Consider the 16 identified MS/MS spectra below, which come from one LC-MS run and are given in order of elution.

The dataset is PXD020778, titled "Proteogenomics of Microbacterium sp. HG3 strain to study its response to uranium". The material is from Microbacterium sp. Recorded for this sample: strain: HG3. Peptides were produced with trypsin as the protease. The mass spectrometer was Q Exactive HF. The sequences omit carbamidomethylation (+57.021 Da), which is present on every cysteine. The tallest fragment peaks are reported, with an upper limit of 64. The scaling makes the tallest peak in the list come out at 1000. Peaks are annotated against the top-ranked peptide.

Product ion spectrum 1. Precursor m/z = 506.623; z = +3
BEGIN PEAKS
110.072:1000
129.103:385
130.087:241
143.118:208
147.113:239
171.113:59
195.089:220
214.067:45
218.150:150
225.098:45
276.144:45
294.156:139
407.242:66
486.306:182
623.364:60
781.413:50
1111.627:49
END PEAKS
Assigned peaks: 147.113 is y1 +K, 218.150 is y2 +A, 1111.627 is y10, 195.089 is b2 +HG, 294.156 is b3 +V, 407.242 is b4 +I, 129.103 is y1-18, 130.087 is y1-17, 276.144 is b3-18, 110.072 is imm H
First choice: HGVIPNREGQVLAK
Estimated confidence: strong, 90%
Matched intensity: 80%
Observed mass: 1516.847 Da

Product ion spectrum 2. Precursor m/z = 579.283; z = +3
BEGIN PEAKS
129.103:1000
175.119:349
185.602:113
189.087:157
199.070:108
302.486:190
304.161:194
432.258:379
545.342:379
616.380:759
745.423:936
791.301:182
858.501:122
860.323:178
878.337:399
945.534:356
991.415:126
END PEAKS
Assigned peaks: 175.119 is y1 +R, 304.161 is y2 +E, 432.258 is y3 +K, 545.342 is y4 +L, 616.380 is y5 +A, 745.423 is y6 +E, 858.501 is y7 +I, 945.534 is y8 +S, 791.301 is b7, 878.337 is b8 +S, 991.415 is b9 +I, 860.323 is b8-18
First choice: KSEDDSESIEALKER
Estimated confidence: very strong, 99%
Matched intensity: 74%
Observed mass: 1734.827 Da

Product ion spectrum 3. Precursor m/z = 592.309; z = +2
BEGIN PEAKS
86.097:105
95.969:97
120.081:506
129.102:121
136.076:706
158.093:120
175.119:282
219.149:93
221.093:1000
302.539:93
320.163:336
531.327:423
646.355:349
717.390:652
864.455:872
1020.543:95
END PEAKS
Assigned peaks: 175.119 is y1 +R, 531.327 is y4 +EKV, 646.355 is y5 +D, 717.390 is y6 +A, 864.455 is y7 +F, 1020.543 is y9 +GV, 221.093 is b2 +YG, 320.163 is b3 +V, 158.093 is y1-17, 120.081 is imm F, 136.076 is imm Y
First choice: YGVFADEKVR
Estimated confidence: very strong, 99%
Matched intensity: 91%
Observed mass: 1182.603 Da

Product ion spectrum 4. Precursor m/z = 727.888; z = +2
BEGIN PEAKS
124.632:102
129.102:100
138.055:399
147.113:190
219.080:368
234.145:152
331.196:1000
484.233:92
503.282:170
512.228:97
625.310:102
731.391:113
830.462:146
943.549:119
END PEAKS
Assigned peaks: 147.113 is y1 +K, 234.145 is y2 +S, 331.196 is y3 +P, 503.282 is y5 +AT, 731.391 is y7 +LD, 830.462 is y8 +V, 943.549 is y9 +L, 219.080 is b2 +AM[Oxidation], 512.228 is b5 +VGH, 625.310 is b6 +L, 129.102 is y1-18, 484.233 is a5
First choice: AM[Oxidation]VGHLVLDATPSK
Estimated confidence: very strong, 99%
Matched intensity: 84%
Observed mass: 1453.761 Da

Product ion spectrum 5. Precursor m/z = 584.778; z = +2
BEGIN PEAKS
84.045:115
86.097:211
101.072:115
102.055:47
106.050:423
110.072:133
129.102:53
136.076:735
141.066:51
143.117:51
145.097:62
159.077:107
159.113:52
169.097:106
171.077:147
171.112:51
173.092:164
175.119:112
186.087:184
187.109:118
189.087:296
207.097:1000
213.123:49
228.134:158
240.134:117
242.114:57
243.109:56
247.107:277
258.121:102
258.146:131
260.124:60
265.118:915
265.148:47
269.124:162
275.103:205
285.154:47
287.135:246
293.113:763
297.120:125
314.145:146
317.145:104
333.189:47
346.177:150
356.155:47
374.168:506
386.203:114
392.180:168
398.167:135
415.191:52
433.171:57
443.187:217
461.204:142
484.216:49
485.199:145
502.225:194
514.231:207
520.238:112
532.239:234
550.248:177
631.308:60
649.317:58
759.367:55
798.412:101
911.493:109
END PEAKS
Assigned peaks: 106.050 is y1 +S, 207.097 is y2 +T, 520.238 is y6, 293.113 is b2 +EY, 392.180 is b3 +V, 550.248 is b5 +SA, 649.317 is b6 +V, 189.087 is y2-18, 260.124 is y3-18, 317.145 is y4-18, 502.225 is y6-18, 275.103 is b2-18, 374.168 is b3-18, 461.204 is b4-18, 532.239 is b5-18, 631.308 is b6-18, 759.367 is b7-18, 102.055 is a1, 265.118 is a2, 141.066 is SA-18 internal, 143.117 is AV-28 internal, 145.097 is AT-28 internal, 159.077 is SA internal, 159.113 is VS-28 internal, 169.097 is VS-18 internal, 171.112 is AV internal, 173.092 is AT internal, 186.087 is QG internal, 187.109 is VS internal, 228.134 is VQ internal, 240.134 is VSA-18 internal, 243.109 is QGG internal, 258.146 is VSA internal, 285.154 is VQG internal, 287.135 is GGAT internal, 314.145 is QGGA internal, 386.203 is SAVQ internal, 84.045 is imm E-18, 101.072 is imm Q, 136.076 is imm Y
First choice: EYVSAVQGGATS
Estimated confidence: very strong, 99%
Matched intensity: 75%
Observed mass: 1167.541 Da

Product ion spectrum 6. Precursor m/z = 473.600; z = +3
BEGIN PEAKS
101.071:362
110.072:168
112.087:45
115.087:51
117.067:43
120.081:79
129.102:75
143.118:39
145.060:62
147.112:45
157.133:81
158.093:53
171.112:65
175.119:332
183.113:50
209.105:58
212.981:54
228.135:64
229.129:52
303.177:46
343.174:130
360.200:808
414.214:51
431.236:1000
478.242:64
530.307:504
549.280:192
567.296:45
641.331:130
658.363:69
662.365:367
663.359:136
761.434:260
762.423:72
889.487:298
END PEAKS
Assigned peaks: 175.119 is y1 +R, 303.177 is y3 +GA, 360.200 is y4 +G, 431.236 is y5 +A, 530.307 is y6 +V, 658.363 is y7 +Q, 145.060 is b2 +SG, 478.242 is b5 +PVH, 549.280 is b6 +A, 662.365 is b7 +L, 761.434 is b8 +V, 889.487 is b9 +Q, 158.093 is y1-17, 229.129 is y2-17, 343.174 is y4-17, 414.214 is y5-17, 641.331 is y7-17, 117.067 is a2, 143.118 is VA-28 internal, 171.112 is VA internal, 209.105 is HA internal, 228.135 is VQ internal, 101.071 is imm Q, 110.072 is imm H, 112.087 is imm R-17
First choice: SGPVHALVQVAGGAR
Estimated confidence: very strong, 99%
Matched intensity: 88%
Observed mass: 1417.778 Da

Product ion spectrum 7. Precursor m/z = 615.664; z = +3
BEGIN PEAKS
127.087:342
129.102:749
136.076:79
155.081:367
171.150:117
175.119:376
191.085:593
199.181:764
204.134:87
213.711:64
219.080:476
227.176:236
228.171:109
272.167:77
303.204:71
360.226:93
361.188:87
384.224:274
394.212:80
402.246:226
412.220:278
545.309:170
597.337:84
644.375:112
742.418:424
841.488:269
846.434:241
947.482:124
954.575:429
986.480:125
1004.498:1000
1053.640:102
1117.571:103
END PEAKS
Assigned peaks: 175.119 is y1 +R, 402.246 is y4 +GVA, 742.418 is y7 +KPD, 841.488 is y8 +V, 954.575 is y9 +L, 1053.640 is y10 +V, 219.080 is b2 +M[Oxidation]A, 1004.498 is b9, 155.081 is b2-64, 986.480 is b9-18, 191.085 is a2, 228.171 is VK internal
First choice: M[Oxidation]ATEETLVLVKPDGVAR
Estimated confidence: strong, 90%
Matched intensity: 52%
Observed mass: 1843.970 Da
Likely co-fragmented peptide: ILGTSDVALADR [z=2] - 227.176 is b2, 545.309 is y5, 644.375 is y6, 846.434 is y8, 947.482 is y9

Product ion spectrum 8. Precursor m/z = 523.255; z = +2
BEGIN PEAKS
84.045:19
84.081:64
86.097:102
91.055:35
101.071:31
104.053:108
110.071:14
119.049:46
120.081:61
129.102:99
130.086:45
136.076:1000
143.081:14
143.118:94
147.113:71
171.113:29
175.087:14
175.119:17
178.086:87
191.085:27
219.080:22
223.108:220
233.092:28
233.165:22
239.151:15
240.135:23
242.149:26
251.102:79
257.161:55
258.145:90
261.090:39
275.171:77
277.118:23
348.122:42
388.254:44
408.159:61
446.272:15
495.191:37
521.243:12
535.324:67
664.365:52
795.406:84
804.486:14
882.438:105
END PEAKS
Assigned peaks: 147.113 is y1 +K, 275.171 is y2 +Q, 388.254 is y3 +I, 535.324 is y4 +F, 664.365 is y5 +E, 795.406 is y6 +M, 882.438 is y7 +S, 251.102 is b2 +YS, 129.102 is y1-18, 130.086 is y1-17, 257.161 is y2-18, 258.145 is y2-17, 233.092 is b2-18, 223.108 is a2, 191.085 is SM-28 internal, 219.080 is SM internal, 242.149 is IQ internal, 261.090 is ME internal, 277.118 is EF internal, 348.122 is SME internal, 408.159 is MEF internal, 495.191 is SMEF internal, 521.243 is MEFI internal, 84.045 is imm E-18, 84.081 is imm K-17, 86.097 is imm L/I, 101.071 is imm Q, 104.053 is imm M, 120.081 is imm F, 136.076 is imm Y
First choice: YSMEFIQK
Estimated confidence: very strong, 99%
Matched intensity: 86%
Observed mass: 1044.495 Da

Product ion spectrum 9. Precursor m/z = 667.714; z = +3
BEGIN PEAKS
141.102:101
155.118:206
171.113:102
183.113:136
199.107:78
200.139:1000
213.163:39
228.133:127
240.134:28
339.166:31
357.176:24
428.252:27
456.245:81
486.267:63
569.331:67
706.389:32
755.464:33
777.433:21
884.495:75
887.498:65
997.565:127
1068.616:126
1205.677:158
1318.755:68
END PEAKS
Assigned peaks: 486.267 is y6, 755.464 is y8 +LR, 884.495 is y9 +E, 997.565 is y10 +I, 1068.616 is y11 +A, 1205.677 is y12 +H, 1318.755 is y13 +I, 887.498 is y18^2, 228.133 is b2 +NI, 200.139 is a2, 171.113 is PT-28 internal, 199.107 is PT internal, 357.176 is PTGT internal, 456.245 is PTGTV internal, 569.331 is PTGTVI internal
First choice: NIPTGTVIHAIELRPGGGAK
Estimated confidence: strong, 90%
Matched intensity: 78%
Observed mass: 2000.120 Da

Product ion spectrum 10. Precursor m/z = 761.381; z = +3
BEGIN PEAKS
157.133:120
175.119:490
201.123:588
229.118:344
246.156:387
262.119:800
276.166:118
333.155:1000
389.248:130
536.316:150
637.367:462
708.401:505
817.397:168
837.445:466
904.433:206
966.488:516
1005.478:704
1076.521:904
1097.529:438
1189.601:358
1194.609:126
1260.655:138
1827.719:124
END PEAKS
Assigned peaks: 175.119 is y1 +R, 276.166 is y2 +T, 389.248 is y3 +L, 536.316 is y4 +F, 637.367 is y5 +T, 708.401 is y6 +A, 837.445 is y7 +E, 966.488 is y8 +E, 1097.529 is y9 +M
First choice: EKTIAVVGGGDSAMEEATFLTR
Estimated confidence: strong, 90%
Matched intensity: 35%
Observed mass: 2281.121 Da

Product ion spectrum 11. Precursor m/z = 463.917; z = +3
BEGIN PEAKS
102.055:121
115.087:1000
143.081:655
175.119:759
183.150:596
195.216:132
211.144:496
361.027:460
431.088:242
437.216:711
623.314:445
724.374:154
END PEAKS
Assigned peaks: 175.119 is y1 +R, 437.216 is y3 +FD, 623.314 is y5 +SV, 724.374 is y6 +T, 143.081 is b2 +AA, 115.087 is a2, 183.150 is PL-28 internal, 211.144 is PL internal, 102.055 is imm E
First choice: AAEPLLATSVFDR
Estimated confidence: strong, 90%
Matched intensity: 86%
Observed mass: 1388.729 Da

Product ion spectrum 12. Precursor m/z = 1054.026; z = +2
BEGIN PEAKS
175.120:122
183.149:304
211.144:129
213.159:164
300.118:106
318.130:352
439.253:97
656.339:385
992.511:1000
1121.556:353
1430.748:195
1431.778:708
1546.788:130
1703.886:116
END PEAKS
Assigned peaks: 175.120 is y1 +R, 656.339 is y6, 992.511 is y10, 1121.556 is y11 +E, 1430.748 is y14 +PLV, 318.130 is b3 +TTD, 300.118 is b3-18, 183.149 is PL-28 internal, 211.144 is PL internal, 213.159 is LV internal, 439.253 is IDPL internal
First choice: TTDMIDPLVEPPAAPPTADR
Estimated confidence: strong, 90%
Matched intensity: 77%
Observed mass: 2106.037 Da

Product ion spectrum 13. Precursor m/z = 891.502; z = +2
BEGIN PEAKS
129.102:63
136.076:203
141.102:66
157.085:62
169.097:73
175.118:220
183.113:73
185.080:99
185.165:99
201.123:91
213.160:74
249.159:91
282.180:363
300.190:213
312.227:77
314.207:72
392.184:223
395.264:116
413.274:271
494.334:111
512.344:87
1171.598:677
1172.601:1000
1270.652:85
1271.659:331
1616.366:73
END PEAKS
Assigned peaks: 175.118 is y1 +R, 1171.598 is y10, 1270.652 is y11 +V, 201.123 is b2 +VT, 300.190 is b3 +V, 413.274 is b4 +L, 512.344 is b5 +V, 183.113 is b2-18, 282.180 is b3-18, 395.264 is b4-18, 494.334 is b5-18, 185.165 is VL-28 internal, 213.160 is VL internal, 312.227 is VLV internal, 314.207 is TVL internal
First choice: VTVLVVPTDEELQIAR
Estimated confidence: strong, 90%
Matched intensity: 54%
Observed mass: 1780.989 Da

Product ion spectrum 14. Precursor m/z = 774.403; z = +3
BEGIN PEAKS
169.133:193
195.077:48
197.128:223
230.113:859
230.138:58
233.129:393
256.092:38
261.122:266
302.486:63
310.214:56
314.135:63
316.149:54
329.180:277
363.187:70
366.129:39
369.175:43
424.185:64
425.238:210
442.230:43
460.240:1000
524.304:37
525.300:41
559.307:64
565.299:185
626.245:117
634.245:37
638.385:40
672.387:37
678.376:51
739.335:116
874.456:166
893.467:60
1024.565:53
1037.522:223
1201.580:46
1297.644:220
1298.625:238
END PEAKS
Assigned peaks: 363.187 is y3 +SEK, 460.240 is y4 +P, 559.307 is y5 +V, 672.387 is y6 +L, 874.456 is y8 +SD, 1037.522 is y9 +Y, 1297.644 is y11 +PY, 230.113 is b2 +TQ, 329.180 is b3 +V, 525.300 is b5 +PV, 638.385 is b6 +L, 1024.565 is b10, 442.230 is y4-18, 893.467 is b9-18, 169.133 is VP-28 internal, 197.128 is VP internal, 233.129 is PY-28 internal, 261.122 is PY internal, 310.214 is PVL internal, 314.135 is PSE internal, 316.149 is SDL internal, 366.129 is YSD internal, 424.185 is PYY internal, 425.238 is PVLD internal, 626.245 is PYYSD internal
First choice: TQVPVLDGTLPYYSDLVPSEK
Estimated confidence: very strong, 99%
Matched intensity: 83%
Observed mass: 2320.187 Da

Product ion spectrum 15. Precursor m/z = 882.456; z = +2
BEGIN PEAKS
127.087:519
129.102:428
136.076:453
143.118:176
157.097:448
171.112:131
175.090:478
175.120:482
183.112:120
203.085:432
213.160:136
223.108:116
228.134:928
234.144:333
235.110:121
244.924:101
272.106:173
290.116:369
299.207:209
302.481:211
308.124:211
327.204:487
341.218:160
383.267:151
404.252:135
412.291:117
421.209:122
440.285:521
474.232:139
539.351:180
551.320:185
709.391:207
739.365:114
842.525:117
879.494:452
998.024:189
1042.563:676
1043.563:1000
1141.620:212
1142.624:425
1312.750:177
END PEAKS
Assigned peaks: 234.144 is y2 +SK, 404.252 is y4 +GL, 551.320 is y5 +F, 709.391 is y7 +SA, 879.494 is y9 +GL, 1042.563 is y10 +Y, 1141.620 is y11 +V, 203.085 is b2 +AM, 290.116 is b3 +S, 129.102 is y1-18, 272.106 is b3-18, 175.090 is a2, 308.124 is SYG internal, 421.209 is SYGL internal, 136.076 is imm Y
First choice: AMSYGLVYGLSAFGLSK
Estimated confidence: very strong, 99%
Matched intensity: 39%
Observed mass: 1762.897 Da
Likely co-fragmented peptide: GVAVLVIPGDVALADIADDRAVVIER [z=3] - 157.097 is b2, 175.120 is y1, 228.134 is b3, 327.204 is b4, 440.285 is b5, 842.525 is y7

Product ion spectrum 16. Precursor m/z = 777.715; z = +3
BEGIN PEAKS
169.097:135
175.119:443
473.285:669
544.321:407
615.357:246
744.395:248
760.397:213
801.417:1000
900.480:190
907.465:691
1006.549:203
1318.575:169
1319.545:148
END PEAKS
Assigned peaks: 175.119 is y1 +R, 473.285 is y5, 544.321 is y6 +A, 615.357 is y7 +A, 744.395 is y8 +E, 801.417 is y9 +G, 900.480 is y10 +V, 1318.575 is b12
First choice: VADWVDGEDPYALVGEAAGAVAR
Estimated confidence: strong, 90%
Matched intensity: 71%
Observed mass: 2330.123 Da